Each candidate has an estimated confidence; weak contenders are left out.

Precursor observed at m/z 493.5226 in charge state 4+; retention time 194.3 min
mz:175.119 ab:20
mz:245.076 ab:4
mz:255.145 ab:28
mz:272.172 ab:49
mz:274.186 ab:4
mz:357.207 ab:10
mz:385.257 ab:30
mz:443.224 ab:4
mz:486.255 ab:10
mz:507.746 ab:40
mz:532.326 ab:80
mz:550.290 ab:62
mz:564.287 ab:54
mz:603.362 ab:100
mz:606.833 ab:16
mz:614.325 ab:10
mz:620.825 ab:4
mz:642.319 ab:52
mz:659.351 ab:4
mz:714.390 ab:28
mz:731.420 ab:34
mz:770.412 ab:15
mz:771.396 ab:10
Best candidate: ERDQIKDEIIQAFLPR
Probability: 0.85
Other possibilities: ERDQLKDEIIQAFLPR (0.10)
Leucine and isoleucine cannot be told apart here.
Theoretical neutral mass: 1970.0585 Da | Error: +1.4 ppm | Matched intensity: 84% | Backbone bonds with an ion: 11 of 15 | Protein's organism: Pseudomonas putida | Precursor neutral mass: 1970.061 Da | Order not fixed by the main ion series: E1-I5
Interpreted peaks for the first candidate:
ion	m/z
y1	175.119
y2	272.172
y3	385.257
y4	532.326
y5	603.362
y6	731.420
b5	642.319
b6	770.412
b7^2	443.224
b8^2	507.746
b9^2	564.287
b10^2	620.825
y2-NH3	255.145
y6-NH3	714.390
a5	614.325
internal-DE	245.076
internal-IKDE	486.255

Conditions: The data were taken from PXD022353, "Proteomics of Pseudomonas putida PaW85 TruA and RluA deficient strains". Sample organism: Pseudomonas putida KT2440. Recorded for this sample: strain: PaW85 (KT2440 isogenic); material: whole cells; genotype: truA deletion; medium: M9 glucose + casamino acids; time: mid-log phase. The digestion used trypsin. The peptides were measured on LTQ Orbitrap XL.